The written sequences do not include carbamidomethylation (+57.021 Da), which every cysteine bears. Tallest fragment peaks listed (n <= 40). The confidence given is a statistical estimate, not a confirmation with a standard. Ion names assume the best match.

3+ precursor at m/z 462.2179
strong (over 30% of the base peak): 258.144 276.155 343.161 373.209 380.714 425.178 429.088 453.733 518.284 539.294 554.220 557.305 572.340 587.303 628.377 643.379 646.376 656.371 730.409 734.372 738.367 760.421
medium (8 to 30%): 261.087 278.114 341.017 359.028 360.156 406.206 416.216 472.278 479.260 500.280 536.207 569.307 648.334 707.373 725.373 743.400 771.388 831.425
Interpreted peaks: y2+ = 276.155; y3+ = 373.209; y4+ = 472.278; y5+ = 587.303; y6+ = 734.372; y7+ = 831.425; y7++ = 416.216; b4+ = 425.178; b5+ = 554.220; y2-H2O+ = 258.144; b5-H2O+ = 536.207; int PFD = 360.156
Assignment: HTGEEPFDVPEK
ID confidence: confident
Modifications: none | Molecular formula: C61H89N15O22 | Calculated mass: 1383.6307 Da | Precursor mass error: +0.9 ppm | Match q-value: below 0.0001 | Protein: Dipeptidyl-peptidase (MXAN_2498, Q1D9F6)
Probable second peptide in the scan: ARELSVSAGGPLTK/3 at m/z 462.60, with b5+ = 557.305; y6+ = 572.340; y7+ = 643.379; b6+ = 656.371; y8+ = 730.409; b7+ = 743.400

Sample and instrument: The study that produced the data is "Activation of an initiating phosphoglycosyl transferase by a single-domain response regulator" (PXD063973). This one is from Myxococcus xanthus DK 1622. Conditions of this sample: strain: DK1622 background; material: cells. Digestion protease: trypsin. Instrument: Orbitrap Exploris 480 (fragmentation by HCD).